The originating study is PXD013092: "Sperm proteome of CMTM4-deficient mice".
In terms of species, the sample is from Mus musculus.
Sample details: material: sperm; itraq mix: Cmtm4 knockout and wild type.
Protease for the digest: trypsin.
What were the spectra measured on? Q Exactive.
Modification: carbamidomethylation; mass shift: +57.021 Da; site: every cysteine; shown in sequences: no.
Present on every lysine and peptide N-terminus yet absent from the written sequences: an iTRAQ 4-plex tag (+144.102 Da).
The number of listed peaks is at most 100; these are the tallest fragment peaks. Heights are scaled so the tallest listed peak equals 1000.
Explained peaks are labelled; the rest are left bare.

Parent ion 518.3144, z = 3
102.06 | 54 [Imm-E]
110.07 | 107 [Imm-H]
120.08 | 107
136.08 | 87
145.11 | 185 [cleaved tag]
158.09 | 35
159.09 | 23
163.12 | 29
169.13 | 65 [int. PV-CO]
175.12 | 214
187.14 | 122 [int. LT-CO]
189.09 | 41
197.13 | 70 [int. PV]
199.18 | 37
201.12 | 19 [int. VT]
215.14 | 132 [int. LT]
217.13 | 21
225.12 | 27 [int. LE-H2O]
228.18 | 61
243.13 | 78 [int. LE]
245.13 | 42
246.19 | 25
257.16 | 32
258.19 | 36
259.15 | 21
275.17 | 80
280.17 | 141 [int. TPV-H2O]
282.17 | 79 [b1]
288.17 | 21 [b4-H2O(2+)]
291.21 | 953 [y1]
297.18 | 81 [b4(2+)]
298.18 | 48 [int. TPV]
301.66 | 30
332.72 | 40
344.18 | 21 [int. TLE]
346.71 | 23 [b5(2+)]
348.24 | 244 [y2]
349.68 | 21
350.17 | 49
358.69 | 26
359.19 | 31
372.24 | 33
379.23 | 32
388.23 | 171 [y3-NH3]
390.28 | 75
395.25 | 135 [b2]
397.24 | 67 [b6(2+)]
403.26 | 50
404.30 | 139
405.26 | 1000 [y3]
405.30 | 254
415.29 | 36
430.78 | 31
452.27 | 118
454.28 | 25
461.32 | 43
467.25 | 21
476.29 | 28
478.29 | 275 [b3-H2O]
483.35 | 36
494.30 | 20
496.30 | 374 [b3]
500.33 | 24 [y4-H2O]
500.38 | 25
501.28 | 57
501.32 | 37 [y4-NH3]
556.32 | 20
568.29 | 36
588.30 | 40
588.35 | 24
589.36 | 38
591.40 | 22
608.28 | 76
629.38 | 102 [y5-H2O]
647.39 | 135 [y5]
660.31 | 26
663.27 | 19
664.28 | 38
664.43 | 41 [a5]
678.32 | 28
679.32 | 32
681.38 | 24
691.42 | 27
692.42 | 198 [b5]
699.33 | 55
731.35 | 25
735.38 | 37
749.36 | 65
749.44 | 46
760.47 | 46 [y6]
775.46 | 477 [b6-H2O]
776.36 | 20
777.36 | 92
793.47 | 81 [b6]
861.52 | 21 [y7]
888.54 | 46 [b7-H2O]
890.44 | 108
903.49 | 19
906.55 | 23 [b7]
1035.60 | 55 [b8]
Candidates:
1. HLTPVTLELGGK, probability 0.99
Mods: only the fixed ones
Molecular formula: C65[13C]6H121N17[15N]2O19
Calculated mass: 1551.9228 Da
Matched intensity: 66%
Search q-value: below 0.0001
Residues whose order the peaks leave open: none